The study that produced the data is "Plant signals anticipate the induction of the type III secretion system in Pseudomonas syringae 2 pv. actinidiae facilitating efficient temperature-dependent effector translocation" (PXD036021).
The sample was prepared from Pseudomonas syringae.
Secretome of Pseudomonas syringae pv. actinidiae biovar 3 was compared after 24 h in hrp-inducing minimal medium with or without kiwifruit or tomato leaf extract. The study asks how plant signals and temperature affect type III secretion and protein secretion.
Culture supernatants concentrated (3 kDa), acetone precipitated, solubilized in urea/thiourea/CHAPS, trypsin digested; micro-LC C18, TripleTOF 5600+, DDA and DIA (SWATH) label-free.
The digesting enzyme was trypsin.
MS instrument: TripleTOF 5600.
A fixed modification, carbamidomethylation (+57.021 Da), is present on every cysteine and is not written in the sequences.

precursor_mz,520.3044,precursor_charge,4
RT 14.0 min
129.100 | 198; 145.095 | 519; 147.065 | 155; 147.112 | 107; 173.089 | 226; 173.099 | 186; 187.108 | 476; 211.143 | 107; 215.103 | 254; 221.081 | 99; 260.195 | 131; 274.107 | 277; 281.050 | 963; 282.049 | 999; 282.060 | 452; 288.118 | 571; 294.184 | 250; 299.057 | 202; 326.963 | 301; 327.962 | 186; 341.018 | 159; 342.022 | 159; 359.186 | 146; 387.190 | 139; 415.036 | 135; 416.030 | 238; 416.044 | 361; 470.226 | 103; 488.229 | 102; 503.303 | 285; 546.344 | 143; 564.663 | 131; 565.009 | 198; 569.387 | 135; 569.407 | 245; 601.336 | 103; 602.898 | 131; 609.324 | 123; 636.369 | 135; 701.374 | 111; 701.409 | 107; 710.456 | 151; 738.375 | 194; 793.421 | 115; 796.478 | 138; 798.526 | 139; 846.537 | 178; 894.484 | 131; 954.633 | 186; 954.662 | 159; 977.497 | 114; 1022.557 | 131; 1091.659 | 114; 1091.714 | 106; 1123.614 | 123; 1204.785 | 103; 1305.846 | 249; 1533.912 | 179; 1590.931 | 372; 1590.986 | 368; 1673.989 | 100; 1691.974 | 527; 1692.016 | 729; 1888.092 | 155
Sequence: TADVTGDLTLHGVTKPIVIK
Confidence: confident, 99%
Molecular formula: C93H160N24O29 | Theoretical neutral mass: 2077.1783 Da | Share of listed intensity explained: 32% | Bonds covered: 12 of 19 | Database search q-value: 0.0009 | Protein match: UPF0312 protein Psyr_0457 (Psyr_0457, Q4ZZ95) | Position in protein: 120-139 | Precursor neutral mass: 2077.188 Da | Residues the ladder does not order: T1-A2, D7-L8, G12-K15, P16-V18
Labelled peaks:
- y1, 147.112
- y2, 260.195
- y5, 569.407
- y9, 954.633
- y10, 1091.714
- y10^2, 546.344
- y11, 1204.785
- y11^2, 602.898
- y12, 1305.846
- y14, 1533.912
- y15, 1590.931
- y16, 1692.016
- y16^3, 564.663
- b2, 173.089
- b3, 288.118
- b4, 387.190
- b5, 488.229
- y16-18, 1673.989
- y18-18, 1888.092
- b5-18, 470.226
- a2, 145.095